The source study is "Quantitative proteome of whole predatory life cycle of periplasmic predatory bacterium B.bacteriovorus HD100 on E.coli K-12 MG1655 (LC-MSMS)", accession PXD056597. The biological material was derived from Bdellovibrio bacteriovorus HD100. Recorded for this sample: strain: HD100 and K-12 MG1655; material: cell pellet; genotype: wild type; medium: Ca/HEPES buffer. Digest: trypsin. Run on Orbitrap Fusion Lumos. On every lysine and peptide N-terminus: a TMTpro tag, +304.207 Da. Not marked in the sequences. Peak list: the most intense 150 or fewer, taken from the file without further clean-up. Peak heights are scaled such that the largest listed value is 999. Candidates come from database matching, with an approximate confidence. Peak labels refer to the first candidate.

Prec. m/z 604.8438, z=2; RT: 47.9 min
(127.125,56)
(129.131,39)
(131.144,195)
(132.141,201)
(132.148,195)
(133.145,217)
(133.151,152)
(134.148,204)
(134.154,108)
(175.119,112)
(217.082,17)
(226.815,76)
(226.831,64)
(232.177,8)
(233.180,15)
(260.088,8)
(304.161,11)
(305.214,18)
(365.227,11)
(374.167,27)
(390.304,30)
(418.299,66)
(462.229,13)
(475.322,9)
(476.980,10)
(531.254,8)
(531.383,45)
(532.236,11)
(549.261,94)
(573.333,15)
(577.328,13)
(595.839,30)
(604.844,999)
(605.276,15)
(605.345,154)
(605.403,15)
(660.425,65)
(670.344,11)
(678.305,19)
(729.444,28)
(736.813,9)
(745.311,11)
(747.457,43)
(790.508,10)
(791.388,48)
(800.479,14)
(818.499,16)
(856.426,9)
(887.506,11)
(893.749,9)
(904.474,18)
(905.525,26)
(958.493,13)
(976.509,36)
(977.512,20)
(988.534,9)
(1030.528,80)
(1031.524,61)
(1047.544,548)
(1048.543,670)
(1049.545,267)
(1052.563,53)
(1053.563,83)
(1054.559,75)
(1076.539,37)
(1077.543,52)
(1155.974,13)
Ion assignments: 175.119 is y1 | 304.161 is y2 | 462.229 is y4 | 549.261 is y5 | 678.305 is y6 | 791.388 is y7 | 418.299 is b1 | 531.383 is b2 | 660.425 is b3 | 747.457 is b4 | 818.499 is b5 | 905.525 is b6 | 374.167 is y3-NH3 | 531.254 is y5-H2O | 532.236 is y5-NH3 | 729.444 is b4-H2O | 800.479 is b5-H2O | 887.506 is b6-H2O | 390.304 is a1 | 595.839 is precursor-H2O++ | 604.844 is precursor++ | 305.214 is cleaved tag | 127.125 is reporter | 129.131 is reporter | 131.144 is reporter | 132.141 is reporter | 132.148 is reporter | 133.145 is reporter | 133.151 is reporter | 134.148 is reporter | 134.154 is reporter | 605.345 is precursor++ M+1
Assignment: LIESASER
Assignment confidence: firm
Elemental formula: C45[13C]7H90N12[15N]2O18
Share of listed intensity explained: 58%
Backbone bonds with an ion: 7 of 7
Precursor neutral mass: 1207.673 Da
Residues the ladder does not order: none